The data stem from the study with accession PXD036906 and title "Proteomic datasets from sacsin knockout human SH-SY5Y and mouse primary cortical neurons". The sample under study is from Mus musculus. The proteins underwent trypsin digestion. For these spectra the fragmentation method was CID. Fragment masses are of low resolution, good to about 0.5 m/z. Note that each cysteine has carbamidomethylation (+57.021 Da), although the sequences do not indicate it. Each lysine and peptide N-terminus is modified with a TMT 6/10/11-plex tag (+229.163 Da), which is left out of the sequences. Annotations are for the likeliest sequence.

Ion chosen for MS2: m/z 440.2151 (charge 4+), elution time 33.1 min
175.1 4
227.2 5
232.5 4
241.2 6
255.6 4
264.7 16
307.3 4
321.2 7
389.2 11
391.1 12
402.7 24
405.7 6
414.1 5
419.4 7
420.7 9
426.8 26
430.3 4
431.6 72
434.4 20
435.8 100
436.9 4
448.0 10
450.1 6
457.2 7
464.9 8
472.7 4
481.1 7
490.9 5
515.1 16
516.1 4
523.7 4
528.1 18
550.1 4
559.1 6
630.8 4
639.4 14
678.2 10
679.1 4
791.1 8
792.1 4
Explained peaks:
prec-H2O^4+	435.8
y9^3+	426.8
b6-H2O^2+ or b6-NH3^2+	515.1
y9^2+	639.4
y3	389.2
b3^2+	321.2
b2	481.1
b5^2+	450.1
b2^2+	241.2
y6^2+	430.3
b6^2+	523.7
y1	175.1
Best candidate: NHCEEFWHTIR - very high
PTMs: only the fixed ones; Chemical formula: C75[13C]4H113N22[15N]O21S; Calculated monoisotopic mass: 1756.8307 Da; Precursor mass error: +0.4 ppm; Intensity explained: 41%; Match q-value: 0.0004; Protein's organism: Mus musculus; Precursor neutral mass: 1756.831 Da; Order not shown by the fragments: N1-H2, W7-H8, T9-I10